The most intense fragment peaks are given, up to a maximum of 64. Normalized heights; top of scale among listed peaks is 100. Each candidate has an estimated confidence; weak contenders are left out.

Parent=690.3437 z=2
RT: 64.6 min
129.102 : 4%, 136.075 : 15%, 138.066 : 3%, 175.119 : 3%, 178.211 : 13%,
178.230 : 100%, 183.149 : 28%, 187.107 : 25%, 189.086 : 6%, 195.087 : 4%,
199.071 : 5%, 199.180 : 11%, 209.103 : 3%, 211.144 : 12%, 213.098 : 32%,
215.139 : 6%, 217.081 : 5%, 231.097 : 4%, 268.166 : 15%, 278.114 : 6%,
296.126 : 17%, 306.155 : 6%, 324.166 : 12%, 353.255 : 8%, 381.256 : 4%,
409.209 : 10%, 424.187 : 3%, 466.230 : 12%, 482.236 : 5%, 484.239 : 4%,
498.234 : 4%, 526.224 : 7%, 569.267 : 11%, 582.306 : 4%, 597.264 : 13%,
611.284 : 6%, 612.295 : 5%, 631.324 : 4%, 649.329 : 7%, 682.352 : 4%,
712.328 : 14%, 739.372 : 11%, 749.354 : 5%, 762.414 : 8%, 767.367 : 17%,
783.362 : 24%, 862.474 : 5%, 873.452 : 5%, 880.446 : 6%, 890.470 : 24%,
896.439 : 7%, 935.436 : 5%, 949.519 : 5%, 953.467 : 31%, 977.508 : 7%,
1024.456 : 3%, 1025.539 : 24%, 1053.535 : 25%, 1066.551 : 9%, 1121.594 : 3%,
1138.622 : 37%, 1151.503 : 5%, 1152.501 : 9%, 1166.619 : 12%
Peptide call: ESPLGLATESAHPA
Match probability: 99%
Chemical formula: C59H94N16O22
Calculated mass: 1378.6729 Da
Intensity explained: 30%
Measured neutral mass: 1378.673 Da
Termini: one end was not made by the enzyme
Residues the ladder does not order: E1-S2, S10-A11, P13-A14
Identified fragments:
187.107  y2
189.086  a2
199.071  b2-H2O
217.081  b2
268.166  internal PLG
296.126  b3-H2O
306.155  y3-H2O
324.166  y3
409.209  b4-H2O
466.230  b5-H2O
482.236  y5
484.239  b5
582.306  y12²⁺
611.284  y6
712.328  y7
783.362  y8
880.446  b9-H2O
896.439  y9
953.467  y10
1066.551  y11

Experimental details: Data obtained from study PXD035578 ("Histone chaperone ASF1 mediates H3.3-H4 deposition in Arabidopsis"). Material from Arabidopsis thaliana was analysed. The protease used was trypsin. Dissociation method: HCD.